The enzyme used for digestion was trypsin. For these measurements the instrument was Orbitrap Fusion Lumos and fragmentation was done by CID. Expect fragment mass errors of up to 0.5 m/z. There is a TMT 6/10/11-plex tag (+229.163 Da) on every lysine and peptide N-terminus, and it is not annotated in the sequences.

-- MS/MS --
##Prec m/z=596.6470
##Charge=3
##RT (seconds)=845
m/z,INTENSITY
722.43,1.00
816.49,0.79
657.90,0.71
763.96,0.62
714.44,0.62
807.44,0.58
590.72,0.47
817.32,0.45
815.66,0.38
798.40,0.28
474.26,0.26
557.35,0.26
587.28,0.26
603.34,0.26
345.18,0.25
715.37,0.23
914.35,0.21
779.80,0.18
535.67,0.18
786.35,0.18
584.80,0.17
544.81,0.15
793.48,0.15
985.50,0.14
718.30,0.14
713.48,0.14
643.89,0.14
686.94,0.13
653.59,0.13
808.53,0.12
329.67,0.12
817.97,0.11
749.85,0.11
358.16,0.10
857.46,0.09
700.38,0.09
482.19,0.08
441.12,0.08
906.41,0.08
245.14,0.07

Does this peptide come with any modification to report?
No reportable modification.

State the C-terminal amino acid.
R, arginine.

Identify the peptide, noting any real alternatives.
1. DAGGGAGAAGRDELVSR, probability 99%

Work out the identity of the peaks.
245.14 y2-NH3, 345.18 b1, 474.26 y4, 482.19 y16^3, 535.67 b11^2, 587.28 b5, 590.72 p-H2O^3, 603.34 y5, 657.90 b13^2, 686.94 y15^2, 700.38 y6-H2O, 713.48 y16-H2O^2, 714.44 b14^2, 718.30 y6, 722.43 y16^2, 763.96 b15^2, 786.35 b8, 798.40 b16-H2O^2, 807.44 b16^2, 857.46 b9 or y7-NH3, 914.35 b10, 985.50 y9-NH3

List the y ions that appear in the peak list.
y4, y5, y6, y15 and y16.